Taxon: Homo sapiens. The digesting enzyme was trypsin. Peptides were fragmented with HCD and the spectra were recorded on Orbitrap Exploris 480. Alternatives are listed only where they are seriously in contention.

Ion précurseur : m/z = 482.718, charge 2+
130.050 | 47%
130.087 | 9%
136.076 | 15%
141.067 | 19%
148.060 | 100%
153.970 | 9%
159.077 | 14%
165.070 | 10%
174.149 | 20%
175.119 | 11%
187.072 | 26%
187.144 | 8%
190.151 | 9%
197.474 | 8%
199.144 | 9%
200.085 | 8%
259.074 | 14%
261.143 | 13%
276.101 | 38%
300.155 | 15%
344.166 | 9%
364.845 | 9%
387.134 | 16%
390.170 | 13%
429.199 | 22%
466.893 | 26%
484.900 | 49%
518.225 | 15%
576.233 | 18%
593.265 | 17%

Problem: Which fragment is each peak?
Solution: 148.06 [y1 +E], 261.14 [y2 +I], 187.07 [b2 +AD], 300.16 [b3 +L], 429.20 [b4 +E], 576.23 [b5 +M(+15.99)], 130.05 [y1-H2O], 518.23 [y4-H2O], 159.08 [a2], 276.10 [internal M(+15.99)Q], 390.17 [internal LEM(+15.99)]

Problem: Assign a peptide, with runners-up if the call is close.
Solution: ADLEM(+15.99)QIE
P(correct): 99%